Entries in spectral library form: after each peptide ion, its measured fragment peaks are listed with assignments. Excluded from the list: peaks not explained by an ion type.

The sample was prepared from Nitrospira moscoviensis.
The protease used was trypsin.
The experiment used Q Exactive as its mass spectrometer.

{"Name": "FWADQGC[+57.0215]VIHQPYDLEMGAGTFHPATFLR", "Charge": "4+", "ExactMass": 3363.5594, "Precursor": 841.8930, "peakList": [[244.091,5,"int DQ"],[251.149,4,"int IH"],[266.124,13,"int HQ"],[285.134,5,"int FH"],[306.159,65,"a2"],[317.126,5,"int GC[+57.0215]V"],[334.153,44,"b2"],[352.708,3,"y6²⁺"],[358.161,4,"int DLE"],[373.150,4,"int WAD"],[376.148,13,"int PYD"],[379.208,8,"int IHQ"],[405.190,5,"b3"],[421.235,7,"y7²⁺"],[435.271,4,"y3"],[520.218,5,"b4"],[536.320,5,"y4"],[573.803,7,"y10²⁺"],[607.352,5,"y5"],[618.273,7,"int PYDLE"],[637.831,9,"y12²⁺"],[687.386,3,"y6-NH3"],[703.353,7,"y13²⁺"],[704.406,100,"y6"],[824.416,6,"y15²⁺"],[987.463,3,"y26³⁺"],[988.534,15,"y8"],[1011.984,15,"y18²⁺"],[1067.504,11,"y19-NH3²⁺"],[1089.585,8,"y9"],[1144.545,4,"y20²⁺"],[1146.598,25,"y10"],[1217.631,9,"y11"],[1274.658,24,"y12"],[1405.703,18,"y13"],[1534.737,7,"y14"],[1647.810,4,"y15"],[2022.959,7,"y18"]]}
Assignment confidence: 0.99

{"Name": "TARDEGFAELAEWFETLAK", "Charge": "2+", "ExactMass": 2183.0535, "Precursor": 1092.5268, "peakList": [[159.091,82,"imm. W"],[173.091,5,"b2"],[187.144,5,"int TL-CO"],[200.138,14,"y2-H2O"],[201.086,13,"int AE"],[215.138,9,"int TL"],[218.149,55,"y2"],[277.117,12,"int FE"],[306.160,6,"int WF-CO"],[316.128,7,"int EW"],[331.233,18,"y3"],[334.151,10,"int WF"],[360.155,23,"int FET-H2O"],[378.165,6,"int FET"],[387.162,6,"int AEW"],[414.267,6,"y4-H2O"],[432.279,33,"y4"],[444.218,10,"b4"],[489.220,11,"b9²⁺"],[543.318,7,"y5-H2O"],[545.762,13,"b10²⁺"],[546.259,14,"b10²⁺ iso1"],[561.325,12,"y5"],[573.263,14,"b5"],[581.279,14,"b11²⁺"],[645.799,6,"b12²⁺"],[708.391,12,"y6"],[738.835,11,"b13²⁺"],[739.342,13,"b13²⁺ iso1"],[777.353,10,"b7"],[848.390,10,"b8"],[894.466,7,"y7"],[918.408,7,"b16-H2O²⁺"],[977.429,37,"b9"],[1023.515,5,"y8"],[1084.019,6,"prec-NH3²⁺"],[1090.504,22,"b10"],[1161.541,27,"b11"],[1290.588,100,"b12"],[1476.664,25,"b13"],[1724.782,11,"a15"],[1752.776,9,"b15"],[1753.772,13,"b15 iso1"],[1836.807,9,"b16-NH3"],[1853.811,10,"b16"],[1966.911,7,"b17"]]}
Assignment confidence: 0.99